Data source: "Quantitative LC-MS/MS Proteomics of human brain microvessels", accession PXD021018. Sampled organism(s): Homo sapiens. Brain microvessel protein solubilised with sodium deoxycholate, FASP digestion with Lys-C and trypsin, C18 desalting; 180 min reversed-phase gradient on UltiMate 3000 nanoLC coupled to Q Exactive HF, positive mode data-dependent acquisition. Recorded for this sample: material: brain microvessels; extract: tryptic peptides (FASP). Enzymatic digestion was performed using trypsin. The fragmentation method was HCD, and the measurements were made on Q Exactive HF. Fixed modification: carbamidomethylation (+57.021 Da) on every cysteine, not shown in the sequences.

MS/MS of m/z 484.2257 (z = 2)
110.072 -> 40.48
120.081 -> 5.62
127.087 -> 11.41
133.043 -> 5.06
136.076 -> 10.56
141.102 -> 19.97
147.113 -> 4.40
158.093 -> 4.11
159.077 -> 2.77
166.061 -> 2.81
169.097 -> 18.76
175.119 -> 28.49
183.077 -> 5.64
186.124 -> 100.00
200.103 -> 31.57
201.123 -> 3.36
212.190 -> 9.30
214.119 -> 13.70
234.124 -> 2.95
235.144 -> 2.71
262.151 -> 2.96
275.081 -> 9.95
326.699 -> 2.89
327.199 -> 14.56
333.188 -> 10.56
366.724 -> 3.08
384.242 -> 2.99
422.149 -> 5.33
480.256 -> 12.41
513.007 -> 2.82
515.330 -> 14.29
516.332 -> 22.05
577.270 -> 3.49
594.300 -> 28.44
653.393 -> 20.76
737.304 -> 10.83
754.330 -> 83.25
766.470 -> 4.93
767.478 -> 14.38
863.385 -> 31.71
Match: NVCNFASR
Est. probability: 0.99
Alternatives: -
Mods: only the fixed ones
Formula: C39H62N14O13S
Calculated mass: 966.4341 Da
Precursor error: +2.8 ppm
Share of listed intensity explained: 52%
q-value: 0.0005
Assignments: 120.08 = Imm-F | 133.04 = Imm-C(cam) | 158.09 = y1-17 | 159.08 = int. AS | 175.12 = y1 | 186.12 = a2 | 214.12 = b2 | 262.15 = y2 | 275.08 = int. CN | 333.19 = y3 | 422.15 = int. CNF | 480.26 = y4 | 577.27 = y5-17 | 594.30 = y5 | 737.30 = y6-17 | 754.33 = y6